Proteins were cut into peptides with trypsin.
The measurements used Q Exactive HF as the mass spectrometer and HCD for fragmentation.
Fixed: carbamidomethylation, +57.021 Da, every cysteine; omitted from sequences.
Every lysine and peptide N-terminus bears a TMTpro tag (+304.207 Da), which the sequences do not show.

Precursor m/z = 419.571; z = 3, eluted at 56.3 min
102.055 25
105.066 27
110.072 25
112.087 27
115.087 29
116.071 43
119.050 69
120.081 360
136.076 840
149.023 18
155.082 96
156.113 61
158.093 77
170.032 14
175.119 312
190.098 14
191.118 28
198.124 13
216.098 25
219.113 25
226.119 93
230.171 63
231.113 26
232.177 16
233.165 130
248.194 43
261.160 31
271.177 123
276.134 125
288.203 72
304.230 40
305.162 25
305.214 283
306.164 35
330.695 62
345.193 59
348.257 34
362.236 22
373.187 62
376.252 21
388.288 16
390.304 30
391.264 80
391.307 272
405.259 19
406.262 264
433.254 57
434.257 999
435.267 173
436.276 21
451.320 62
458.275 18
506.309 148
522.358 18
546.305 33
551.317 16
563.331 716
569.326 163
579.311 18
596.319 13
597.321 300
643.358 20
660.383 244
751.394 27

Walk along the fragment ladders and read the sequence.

The precursor m/z of 419.571 at charge 3+ translates to a neutral mass of 1255.691 Da.

We read the y series from the C-terminus, starting from water plus a proton (19.018):
y1 175.119: +156.101 = R
y2 288.203: +113.084 = L/I
y4 506.309: +218.106 = a gap (could be A + F, in either order)
y5 563.331: +57.022 = G
y6 660.383: +97.052 = P
Subtracting the last y ion from MH+: 596.32 = a gap (could be E + Y, after taking off the terminal +304.21, in either order)

b-ion ladder, read starting at the N-terminus, from a single proton (1.007):
b1 434.257: +433.250 = E with the terminal +304.21
b2 597.321: +163.064 = Y
b4 751.394: +154.073 = a gap (could be G + P, in either order)

Sequence with mass gaps: EYPG{218.106}LR. L = Leu or Ile.

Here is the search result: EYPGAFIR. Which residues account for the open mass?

- AF: calculated 218.106, observed 218.106
Peptide mass: 1255.689 Da (calculated).

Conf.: firm, 99%
Interpreted peaks: 102.06 [Imm-E]; 112.09 [Imm-R-NH3]; 120.08 [Imm-F]; 136.08 [Imm-Y]; 155.08 [PG internal]; 158.09 [y_1-NH3]; 175.12 [y_1]; 191.12 [AF-CO internal]; 219.11 [AF internal]; 226.12 [PGA internal]; 233.17 [FI-CO internal]; 261.16 [FI internal]; 271.18 [y_2-NH3]; 276.13 [GAF internal]; 288.20 [y_2]; 305.21 [tag ion]; 330.70 [y_6++]; 373.19 [PGAF internal]; 406.26 [a_1]; 434.26 [b_1]; 506.31 [y_4]; 546.31 [y_5-NH3]; 563.33 [y_5]; 569.33 [a_2]; 579.31 [b_2-H2O]; 597.32 [b_2]; 643.36 [y_6-NH3]; 660.38 [y_6]; 751.39 [b_4]